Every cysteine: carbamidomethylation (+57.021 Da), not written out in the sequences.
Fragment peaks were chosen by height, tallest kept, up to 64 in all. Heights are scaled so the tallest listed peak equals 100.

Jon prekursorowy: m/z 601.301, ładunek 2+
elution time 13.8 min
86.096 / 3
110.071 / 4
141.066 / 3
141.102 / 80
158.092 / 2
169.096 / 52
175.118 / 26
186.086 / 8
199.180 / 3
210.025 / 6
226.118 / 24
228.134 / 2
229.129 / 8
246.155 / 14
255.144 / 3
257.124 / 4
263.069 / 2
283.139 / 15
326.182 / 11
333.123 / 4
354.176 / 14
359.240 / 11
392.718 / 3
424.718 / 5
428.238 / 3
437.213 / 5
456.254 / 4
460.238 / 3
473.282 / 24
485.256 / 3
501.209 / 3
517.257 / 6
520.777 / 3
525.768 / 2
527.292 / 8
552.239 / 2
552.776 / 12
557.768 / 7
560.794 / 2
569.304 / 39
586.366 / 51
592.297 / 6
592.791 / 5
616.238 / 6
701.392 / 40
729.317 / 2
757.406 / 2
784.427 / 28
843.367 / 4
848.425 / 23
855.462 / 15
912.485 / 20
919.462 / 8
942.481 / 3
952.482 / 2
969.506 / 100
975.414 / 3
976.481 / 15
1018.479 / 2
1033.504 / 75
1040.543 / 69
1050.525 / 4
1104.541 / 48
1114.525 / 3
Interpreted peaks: y10-CH4SO 969.506, a2 141.102, y10 1033.504, y11-CH4SO 1040.543, b2 169.096, y5 586.366, y11 1104.541, y6 701.392, prec-CH4SO²⁺ 569.304, y7-CH4SO 784.427, y1 175.118, b3 226.118, y4 473.282, y7 848.425, y9-CH4SO 912.485, b4 283.139, y9 976.481, y8-CH4SO 855.462, b5 354.176, y2 246.155, y11²⁺ 552.776, y3 359.240, a5 326.182, y8 919.462, internal-AGG 186.086, y2-NH3 229.129, b7 616.238, y10²⁺ 517.257, prec-H2O²⁺ 592.297, y7²⁺ 424.718, b6-CH4SO 437.213, prec-NH3²⁺ 592.791, internal-AGGA 257.124, y4-NH3 456.254, internal-GGAM[Oxidation] 333.123, b9 843.367, y11-CH4SO²⁺ 520.777, y10-CH4SO²⁺ 485.256, y8²⁺ 460.238, y7-CH4SO²⁺ 392.718, b6 501.209, imm(L/I) 86.096, y8-CH4SO²⁺ 428.238, a4 255.144, internal-M[Oxidation]D 263.069, y1-NH3 158.092, b7-CH4SO 552.239, internal-LN 228.134, b8 729.317
Rank 1: PAGGAM[Oxidation]DLNLAR [high]
Molecular formula: C49H84N16O17S; Calculated monoisotopic mass: 1200.5921 Da; Backbone bonds with an ion: 11 of 11; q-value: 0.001; Observed mass: 1200.587 Da; Order not fixed by the main ion series: none

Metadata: Material from Methanococcus maripaludis was analysed. The study identifies proteins that interact with the nickel metallochaperones HypA and HypB in the methanogen Methanococcus maripaludis. Strep-tagged HypA or HypB was overexpressed in M. maripaludis and affinity purified, and co-purifying proteins were identified by LC-MS/MS. The sample: material: Strep-Tactin affinity-purified protein complexes. The proteins were cleaved with trypsin. Measured on Orbitrap Fusion Lumos.